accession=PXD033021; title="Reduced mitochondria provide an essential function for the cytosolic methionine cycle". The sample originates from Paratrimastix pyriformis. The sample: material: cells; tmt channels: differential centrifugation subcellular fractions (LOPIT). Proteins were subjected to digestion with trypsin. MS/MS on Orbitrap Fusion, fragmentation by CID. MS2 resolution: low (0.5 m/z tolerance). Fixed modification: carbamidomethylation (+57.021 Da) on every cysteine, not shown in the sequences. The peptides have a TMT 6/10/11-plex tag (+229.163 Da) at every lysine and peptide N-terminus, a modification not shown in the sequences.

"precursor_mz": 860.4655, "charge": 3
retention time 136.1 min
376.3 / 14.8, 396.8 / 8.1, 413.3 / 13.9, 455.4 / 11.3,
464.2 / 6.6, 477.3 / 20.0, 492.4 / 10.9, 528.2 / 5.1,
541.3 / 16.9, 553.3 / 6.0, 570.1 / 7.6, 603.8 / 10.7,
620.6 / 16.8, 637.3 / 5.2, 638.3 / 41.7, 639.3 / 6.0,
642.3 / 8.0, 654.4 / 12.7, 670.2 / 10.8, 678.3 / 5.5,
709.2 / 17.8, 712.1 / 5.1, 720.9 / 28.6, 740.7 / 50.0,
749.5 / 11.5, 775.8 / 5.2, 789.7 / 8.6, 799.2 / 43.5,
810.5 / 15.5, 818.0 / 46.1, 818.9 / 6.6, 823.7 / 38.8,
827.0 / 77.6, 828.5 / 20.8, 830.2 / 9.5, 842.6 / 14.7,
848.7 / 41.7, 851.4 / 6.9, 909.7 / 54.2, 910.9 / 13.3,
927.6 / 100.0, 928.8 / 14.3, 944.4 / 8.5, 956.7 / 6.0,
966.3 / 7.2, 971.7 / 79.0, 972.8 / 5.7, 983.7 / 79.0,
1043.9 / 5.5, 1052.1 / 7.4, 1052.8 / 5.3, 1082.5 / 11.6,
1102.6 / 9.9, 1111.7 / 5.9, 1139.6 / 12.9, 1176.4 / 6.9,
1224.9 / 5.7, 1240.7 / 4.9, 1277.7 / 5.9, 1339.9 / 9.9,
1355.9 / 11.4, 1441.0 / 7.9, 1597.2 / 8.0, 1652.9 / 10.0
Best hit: VLVISSVPSLDTGVCN(deam)ACTK
Confidence in the match: leaning
Lower-ranked matches: none in contention
Measured neutral mass: 2578.375 Da
Marked peaks:
ion	m/z
y1	376.3
y2	477.3
y6++	492.4
b3	541.3
y3	637.3
b4	654.4
y10++	678.3
b12-H2O++	712.1
b12++	720.9
b13-H2O++	740.7
b13++	749.5
b14++	799.2
b6-H2O	810.5
y13-H2O++	818.0
y5	823.7
y13++	827.0
b6	828.5
b7-H2O	909.7
b7	927.6
b7 M+1	928.8
b17++	971.7
y6	983.7
b18++	1052.1
y7	1082.5
b19++	1102.6
b9	1111.7
y8	1139.6
b10	1224.9
y9	1240.7
b11	1339.9
y10	1355.9
b12	1441.0
b14	1597.2
y13	1652.9